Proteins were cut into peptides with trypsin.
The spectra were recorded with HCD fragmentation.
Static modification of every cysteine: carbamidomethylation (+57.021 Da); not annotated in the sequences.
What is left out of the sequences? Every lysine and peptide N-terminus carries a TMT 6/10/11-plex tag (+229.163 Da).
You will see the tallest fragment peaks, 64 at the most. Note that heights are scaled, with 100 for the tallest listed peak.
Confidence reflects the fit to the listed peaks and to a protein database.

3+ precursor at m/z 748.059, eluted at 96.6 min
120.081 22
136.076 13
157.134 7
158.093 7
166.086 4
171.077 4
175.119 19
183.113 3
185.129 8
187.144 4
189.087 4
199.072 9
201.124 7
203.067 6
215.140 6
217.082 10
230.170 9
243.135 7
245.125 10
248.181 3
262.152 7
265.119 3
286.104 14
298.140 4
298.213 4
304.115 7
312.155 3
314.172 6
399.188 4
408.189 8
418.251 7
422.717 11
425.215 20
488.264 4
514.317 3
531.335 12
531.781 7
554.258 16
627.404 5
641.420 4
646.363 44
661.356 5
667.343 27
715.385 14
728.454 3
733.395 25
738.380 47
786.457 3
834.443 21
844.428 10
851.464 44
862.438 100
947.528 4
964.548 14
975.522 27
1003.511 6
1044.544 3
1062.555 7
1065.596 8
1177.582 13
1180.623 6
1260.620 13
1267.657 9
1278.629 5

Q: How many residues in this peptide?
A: Its length is 18 residues.

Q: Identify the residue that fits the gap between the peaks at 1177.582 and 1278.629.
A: The gap is 101.047, which matches threonine (T), residue mass 101.048.

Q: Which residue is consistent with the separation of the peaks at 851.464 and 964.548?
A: The residue matching the gap of 113.084 is leucine or isoleucine (L/I), residue mass 113.084.

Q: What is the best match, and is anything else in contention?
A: STLDSELSDTLLAIEYSR, confident

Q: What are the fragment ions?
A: Imm-Y 136.076, internal-LA-CO 157.134, y1-NH3 158.093, y1 175.119, internal-LS-H2O 183.113, internal-LA 185.129, internal-TL-CO 187.144, internal-SE-CO 189.087, internal-SE-H2O 199.072, internal-LS 201.124, internal-DS 203.067, internal-TL 215.140, internal-SE 217.082, tag ion 230.170, internal-EL 243.135, y2-NH3 245.125, y2 262.152, internal-SDT-H2O 286.104, internal-LLA 298.213, internal-SDT 304.115, internal-AIE 314.172, y3-NH3 408.189, b2 418.251, y3 425.215, b3 531.335, y4 554.258, b4 646.363, y5 667.343, b5-H2O 715.385, b5 733.395, y6 738.380, y7-NH3 834.443, b6-H2O 844.428, y7 851.464, b6 862.438, y8-NH3 947.528, y8 964.548, b7 975.522, b8-H2O 1044.544, b8 1062.555, y9 1065.596, b9 1177.582, y10 1180.623, b10-H2O 1260.620, y11 1267.657, b10 1278.629

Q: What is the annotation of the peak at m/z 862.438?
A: The peak at m/z 862.438 is the ion b6, which here means the first 6 residues (STLDSE), charge 1+.

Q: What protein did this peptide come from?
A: Cytoplasmic tRNA 2-thiolation protein 2 (Ctu2, Q9VIV3), residues 341 to 358.